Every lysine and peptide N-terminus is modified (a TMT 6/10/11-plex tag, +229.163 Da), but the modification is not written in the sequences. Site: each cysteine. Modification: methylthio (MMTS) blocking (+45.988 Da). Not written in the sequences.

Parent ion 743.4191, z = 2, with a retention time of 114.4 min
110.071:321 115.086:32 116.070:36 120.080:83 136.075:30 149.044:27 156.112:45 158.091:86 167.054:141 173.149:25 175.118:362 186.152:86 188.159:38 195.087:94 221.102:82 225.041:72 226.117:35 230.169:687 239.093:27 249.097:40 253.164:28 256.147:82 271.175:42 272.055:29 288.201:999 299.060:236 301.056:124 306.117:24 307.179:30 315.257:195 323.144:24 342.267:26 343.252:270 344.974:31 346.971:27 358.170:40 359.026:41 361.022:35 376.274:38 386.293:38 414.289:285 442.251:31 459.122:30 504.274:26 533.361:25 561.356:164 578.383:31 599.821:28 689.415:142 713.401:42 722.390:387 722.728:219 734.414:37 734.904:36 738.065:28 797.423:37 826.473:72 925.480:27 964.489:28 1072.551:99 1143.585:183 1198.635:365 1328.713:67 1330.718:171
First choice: IAFQHGVTDLR (confidence 99%)
Modifications: only the fixed ones | Precursor error: -4.4 ppm | Backbone bonds with an ion: 9 of 10 | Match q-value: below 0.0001 | Measured neutral mass: 1484.824 Da | Stretches of unproven order: T8-D9
Annotated peaks:
110.071 321 imm H
115.086 32 unassigned
116.070 36 unassigned
120.080 83 imm F
136.075 30 unassigned
149.044 27 unassigned
156.112 45 unassigned
158.091 86 y1-NH3+
167.054 141 unassigned
173.149 25 unassigned
175.118 362 y1+
186.152 86 unassigned
188.159 38 unassigned
195.087 94 internal-HG
221.102 82 unassigned
225.041 72 unassigned
226.117 35 unassigned
230.169 687 whole tag
239.093 27 unassigned
249.097 40 unassigned
253.164 28 unassigned
256.147 82 unassigned
271.175 42 y2-NH3+
272.055 29 unassigned
288.201 999 y2+
299.060 236 unassigned
301.056 124 unassigned
306.117 24 unassigned
307.179 30 unassigned
315.257 195 a1+
323.144 24 internal-QHG
342.267 26 unassigned
343.252 270 b1+
344.974 31 unassigned
346.971 27 unassigned
358.170 40 unassigned
359.026 41 unassigned
361.022 35 unassigned
376.274 38 unassigned
386.293 38 a2+
414.289 285 b2+
442.251 31 b6++
459.122 30 unassigned
504.274 26 y4+
533.361 25 a3+
561.356 164 b3+
578.383 31 unassigned
599.821 28 b9++
689.415 142 b4+
713.401 42 unassigned
722.390 387 unassigned
722.728 219 unassigned
734.414 37 p-H2O++
734.904 36 p-NH3++
738.065 28 unassigned
797.423 37 y7+
826.473 72 b5+
925.480 27 y8+
964.489 28 unassigned
1072.551 99 y9+
1143.585 183 y10+
1198.635 365 b9+
1328.713 67 unassigned
1330.718 171 unassigned

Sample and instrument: Species in the dataset: Mus musculus and Rattus norvegicus. Protease: trypsin. MS instrument: Q Exactive HF.